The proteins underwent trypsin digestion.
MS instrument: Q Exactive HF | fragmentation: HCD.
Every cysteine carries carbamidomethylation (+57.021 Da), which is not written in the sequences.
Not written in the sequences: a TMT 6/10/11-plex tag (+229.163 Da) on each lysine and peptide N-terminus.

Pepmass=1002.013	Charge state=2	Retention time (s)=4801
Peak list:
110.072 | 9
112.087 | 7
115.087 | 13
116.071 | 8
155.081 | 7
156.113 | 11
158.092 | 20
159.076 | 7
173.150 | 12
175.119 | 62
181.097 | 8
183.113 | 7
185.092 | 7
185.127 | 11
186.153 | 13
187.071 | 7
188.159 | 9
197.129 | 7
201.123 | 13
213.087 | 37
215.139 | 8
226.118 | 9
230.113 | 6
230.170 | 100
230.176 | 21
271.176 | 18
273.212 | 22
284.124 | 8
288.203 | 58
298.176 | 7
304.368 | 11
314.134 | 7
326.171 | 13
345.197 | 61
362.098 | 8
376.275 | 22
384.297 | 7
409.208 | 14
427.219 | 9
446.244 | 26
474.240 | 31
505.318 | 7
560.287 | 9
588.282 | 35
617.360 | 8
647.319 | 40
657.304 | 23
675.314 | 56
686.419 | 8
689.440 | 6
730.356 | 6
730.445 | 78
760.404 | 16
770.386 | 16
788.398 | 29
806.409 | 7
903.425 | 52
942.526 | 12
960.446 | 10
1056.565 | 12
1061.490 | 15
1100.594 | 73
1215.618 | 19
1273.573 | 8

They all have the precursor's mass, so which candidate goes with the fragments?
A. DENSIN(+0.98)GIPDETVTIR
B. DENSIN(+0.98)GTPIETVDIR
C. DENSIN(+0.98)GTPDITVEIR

C, namely DENSIN(+0.98)GTPDITVEIR.

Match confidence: 99%
Assignments:
imm R-NH3 112.087
y1-NH3 158.092
int(GT) 159.076
y1 175.119
int(SI-H2O) 183.113
int(PD-CO) 185.092
int(IT-H2O) 197.129
int(SI) 201.123
int(PD) 213.087
int(IT) 215.139
cleaved tag 230.170
y2-NH3 271.176
y2 288.203
int(TPD) 314.134
int(PDI) 326.171
b1 345.197
int(TPDI) 427.219
a2 446.244
b2 474.240
a3 560.287
b3 588.282
y5 617.360
a4 647.319
b4-H2O 657.304
b4 675.314
y6 730.445
a5 760.404
b5-H2O 770.386
b5 788.398
b6 903.425
y8 942.526
b7 960.446
b8 1061.490
y10 1100.594
y11 1215.618
b10 1273.573